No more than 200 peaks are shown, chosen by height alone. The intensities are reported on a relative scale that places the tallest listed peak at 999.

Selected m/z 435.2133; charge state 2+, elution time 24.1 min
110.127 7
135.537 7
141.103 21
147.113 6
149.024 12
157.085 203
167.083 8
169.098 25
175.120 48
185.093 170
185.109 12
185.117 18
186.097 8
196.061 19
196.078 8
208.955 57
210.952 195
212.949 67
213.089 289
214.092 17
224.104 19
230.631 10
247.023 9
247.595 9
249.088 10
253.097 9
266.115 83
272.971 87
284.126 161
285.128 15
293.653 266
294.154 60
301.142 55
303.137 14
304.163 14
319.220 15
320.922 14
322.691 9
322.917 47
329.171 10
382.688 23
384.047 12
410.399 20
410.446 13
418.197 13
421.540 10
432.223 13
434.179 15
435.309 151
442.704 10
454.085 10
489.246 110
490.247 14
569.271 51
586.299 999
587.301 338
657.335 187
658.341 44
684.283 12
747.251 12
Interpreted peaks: {"175.120": "y1 +R", "304.163": "y2 +E", "432.223": "y3 +Q", "489.246": "y4 +G", "586.299": "y5 +P", "293.653": "y5++", "657.335": "y6 +A", "329.171": "y6++", "213.089": "b2 +DP", "284.126": "b3 +A", "569.271": "y5-NH3", "266.115": "b3-H2O", "185.093": "a2", "141.103": "int. PA-CO", "169.098": "int. PA", "186.097": "a2 13C", "214.092": "b2 13C", "285.128": "b3 13C", "294.154": "y5++ 13C", "490.247": "y4 13C", "587.301": "y5 13C", "658.341": "y6 13C"}
Possible sequences: {"DPAPGQER": "very high"}
Theoretical neutral mass: 868.4039 Da
Precursor error: +9.4 ppm
Organism: Homo sapiens
Order taken from the database: D1-P2

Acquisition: The sample under study is from Homo sapiens. Protease: trypsin. The experiment used HCD for fragmentation.